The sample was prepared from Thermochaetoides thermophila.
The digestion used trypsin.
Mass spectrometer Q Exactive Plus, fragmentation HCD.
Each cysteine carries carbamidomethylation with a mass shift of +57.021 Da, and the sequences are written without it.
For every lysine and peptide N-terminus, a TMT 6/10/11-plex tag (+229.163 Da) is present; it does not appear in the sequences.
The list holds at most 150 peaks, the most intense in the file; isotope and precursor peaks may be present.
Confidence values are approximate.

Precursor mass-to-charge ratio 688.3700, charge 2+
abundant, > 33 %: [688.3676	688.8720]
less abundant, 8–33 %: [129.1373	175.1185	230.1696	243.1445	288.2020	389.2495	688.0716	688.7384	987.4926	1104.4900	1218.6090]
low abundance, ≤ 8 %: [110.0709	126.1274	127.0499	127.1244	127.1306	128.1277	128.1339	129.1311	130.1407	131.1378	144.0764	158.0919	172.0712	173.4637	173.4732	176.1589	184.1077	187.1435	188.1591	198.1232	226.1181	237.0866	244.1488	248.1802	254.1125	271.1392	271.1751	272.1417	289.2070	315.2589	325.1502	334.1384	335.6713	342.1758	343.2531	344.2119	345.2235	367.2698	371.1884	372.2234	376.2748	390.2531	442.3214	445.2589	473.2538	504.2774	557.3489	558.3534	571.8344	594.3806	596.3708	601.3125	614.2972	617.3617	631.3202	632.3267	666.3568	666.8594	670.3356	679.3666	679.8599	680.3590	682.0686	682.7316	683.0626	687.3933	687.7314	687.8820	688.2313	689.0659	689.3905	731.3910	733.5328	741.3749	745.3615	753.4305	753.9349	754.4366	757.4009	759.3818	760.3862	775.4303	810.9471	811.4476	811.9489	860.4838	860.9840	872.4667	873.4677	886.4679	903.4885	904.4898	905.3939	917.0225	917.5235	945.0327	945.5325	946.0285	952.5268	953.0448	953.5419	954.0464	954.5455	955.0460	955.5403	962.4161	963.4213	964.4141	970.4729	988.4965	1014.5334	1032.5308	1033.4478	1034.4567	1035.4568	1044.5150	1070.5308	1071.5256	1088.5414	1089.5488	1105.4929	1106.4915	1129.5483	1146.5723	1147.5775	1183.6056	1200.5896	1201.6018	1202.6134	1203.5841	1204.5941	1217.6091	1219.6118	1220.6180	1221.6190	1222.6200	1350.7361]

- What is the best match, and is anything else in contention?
  NEQSALDTIR [99%]

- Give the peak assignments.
  - 175.12: y1
- 288.20: y2
- 389.25: y3
- 504.28: y4
- 617.36: y5
- 775.43: y7
- 903.49: y8
- 1032.53: y9
- 344.21: b1
- 473.25: b2
- 601.31: b3
- 759.38: b5
- 872.47: b6
- 987.49: b7
- 1088.54: b8
- 158.09: y1-NH3
- 271.18: y2-NH3
- 372.22: y3-NH3
- 886.47: y8-NH3
- 670.34: b4-H2O
- 741.37: b5-H2O
- 970.47: b7-NH3
- 1070.53: b8-H2O
- 1183.61: b9-H2O
- 445.26: a2
- 731.39: a5
- 679.37: precursor-H2O++
- 679.86: precursor-NH3++
- 688.37: precursor++
- 230.17: intact tag
- 126.13: reporter ion
- 127.12: reporter ion
- 127.13: reporter ion
- 128.13: reporter ion
- 128.13: reporter ion
- 129.13: reporter ion
- 129.14: reporter ion
- 130.14: reporter ion
- 131.14: reporter ion
- 289.21: y2 13C
- 390.25: y3 13C
- 680.36: precursor-NH3++ 13C
- 688.87: precursor++ 13C
- 760.39: b5 13C
- 873.47: b6 13C
- 904.49: y8 13C
- 988.50: b7 13C
- 1071.53: b8-H2O 13C
- 1089.55: b8 13C

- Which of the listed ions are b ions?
  b1, b2, b3, b5, b6, b7 and b8.